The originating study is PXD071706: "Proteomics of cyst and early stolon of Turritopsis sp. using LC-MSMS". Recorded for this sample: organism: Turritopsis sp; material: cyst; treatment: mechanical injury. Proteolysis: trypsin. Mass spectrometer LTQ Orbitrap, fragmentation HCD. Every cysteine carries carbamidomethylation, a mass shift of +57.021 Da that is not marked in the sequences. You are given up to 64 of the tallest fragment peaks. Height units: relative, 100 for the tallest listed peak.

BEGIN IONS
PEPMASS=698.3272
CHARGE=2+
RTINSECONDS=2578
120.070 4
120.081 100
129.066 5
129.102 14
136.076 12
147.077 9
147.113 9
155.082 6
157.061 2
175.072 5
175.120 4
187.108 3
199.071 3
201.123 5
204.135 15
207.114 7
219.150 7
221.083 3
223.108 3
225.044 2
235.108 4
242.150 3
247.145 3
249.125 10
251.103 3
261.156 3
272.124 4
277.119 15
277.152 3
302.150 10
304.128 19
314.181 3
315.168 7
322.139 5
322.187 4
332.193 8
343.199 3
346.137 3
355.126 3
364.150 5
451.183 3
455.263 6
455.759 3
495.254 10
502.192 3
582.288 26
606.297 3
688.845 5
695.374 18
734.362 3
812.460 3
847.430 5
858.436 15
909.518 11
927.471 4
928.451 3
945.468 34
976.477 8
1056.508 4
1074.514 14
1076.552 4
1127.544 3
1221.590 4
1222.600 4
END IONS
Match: SSFESYLSYQGK
Confidence: almost certain, 99%
Modified residues: none | Formula: C63H90N14O22 | Error: +3.2 ppm | Intensity explained: 76% | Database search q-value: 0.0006 | Observed mass: 1394.640 Da | Stretches of unproven order: none
Peak labels: 120.081 is immonium F; 129.102 is y1-H2O; 136.076 is immonium Y; 147.077 is a2; 147.113 is y1; 157.061 is b2-H2O; 175.072 is b2; 187.108 is y2-NH3; 201.123 is LS internal; 204.135 is y2; 207.114 is SF-CO internal; 223.108 is SY-CO internal; 235.108 is SF internal; 249.125 is FE-CO internal; 251.103 is SY internal; 277.119 is FE internal; 277.152 is YL internal; 304.128 is b3-H2O; 314.181 is y3-H2O; 315.168 is y3-NH3; 322.139 is b3; 332.193 is y3; 346.137 is SFE-H2O internal; 364.150 is SFE internal; 451.183 is b4; 495.254 is y4; 582.288 is y5; 695.374 is y6; 858.436 is y7; 945.468 is y8; 1056.508 is y9-H2O; 1074.514 is y9; 1221.590 is y10; 1222.600 is y10+i